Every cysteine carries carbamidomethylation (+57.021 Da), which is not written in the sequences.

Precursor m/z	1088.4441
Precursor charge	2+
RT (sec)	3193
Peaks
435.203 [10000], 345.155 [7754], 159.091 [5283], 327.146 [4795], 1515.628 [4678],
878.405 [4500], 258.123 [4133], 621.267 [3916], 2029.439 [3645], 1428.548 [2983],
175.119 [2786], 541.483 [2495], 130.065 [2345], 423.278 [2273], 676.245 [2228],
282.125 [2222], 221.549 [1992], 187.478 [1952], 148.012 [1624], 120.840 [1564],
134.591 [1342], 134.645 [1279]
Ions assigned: y1+ +R (175.119) | y3+ +ME (435.203) | y5+ +AD (621.267) | y8+ +ASV (878.405) | b2+ +WA (258.123) | b3+ +S (345.155) | b3-H2O+ (327.146) | W immonium (159.091)
First choice: WASMWSSMSEDASVADMER
Confidence in the match: 90%
Modified residues: none
Theoretical neutral mass: 2174.8707 Da
Matched intensity: 57%
Protein: Protein Mis18-alpha (MIS18A, Q9NYP9)
Taxon: Homo sapiens

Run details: The sample was taken from Homo sapiens. Protease used: trypsin. Which fragmentation method? HCD.